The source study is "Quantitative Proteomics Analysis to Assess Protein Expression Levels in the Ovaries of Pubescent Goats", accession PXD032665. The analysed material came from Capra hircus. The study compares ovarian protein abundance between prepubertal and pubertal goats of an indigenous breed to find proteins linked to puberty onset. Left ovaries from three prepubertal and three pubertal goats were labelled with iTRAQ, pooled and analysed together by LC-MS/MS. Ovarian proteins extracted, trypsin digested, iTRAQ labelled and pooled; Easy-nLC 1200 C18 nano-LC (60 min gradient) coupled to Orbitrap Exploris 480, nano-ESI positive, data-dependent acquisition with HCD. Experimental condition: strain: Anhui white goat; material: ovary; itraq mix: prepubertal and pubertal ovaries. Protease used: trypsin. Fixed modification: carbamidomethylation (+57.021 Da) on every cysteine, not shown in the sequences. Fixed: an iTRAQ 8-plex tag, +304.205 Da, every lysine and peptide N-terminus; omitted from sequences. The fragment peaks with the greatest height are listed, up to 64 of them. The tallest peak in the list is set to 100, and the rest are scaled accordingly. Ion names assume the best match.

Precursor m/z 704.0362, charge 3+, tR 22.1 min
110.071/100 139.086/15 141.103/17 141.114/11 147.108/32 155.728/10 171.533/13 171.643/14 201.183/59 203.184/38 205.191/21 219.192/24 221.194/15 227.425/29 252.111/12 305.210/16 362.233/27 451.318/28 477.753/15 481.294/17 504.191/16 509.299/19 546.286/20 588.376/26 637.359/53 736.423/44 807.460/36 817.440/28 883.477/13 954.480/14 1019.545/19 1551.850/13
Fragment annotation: y1 (451.318), y2 (588.376), y4 (817.440), y5++ (477.753), y6++ (546.286), b1 (362.233), b2 (509.299), b3 (637.359), b4 (736.423), b5 (807.460), b7 (1019.545), internal-DHHN (504.191), imm H (110.071), intact tag (305.210)
Plausible peptides: {"GFQVAPDHHNDHK": "99%"}
Modifications: only the fixed ones
Formula: C79[13C]14H140N28[15N]2O26
Share of listed intensity explained: 55%
Bonds covered: 10 of 12
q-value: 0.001
Order not shown by the fragments: P6-D7, N10-D11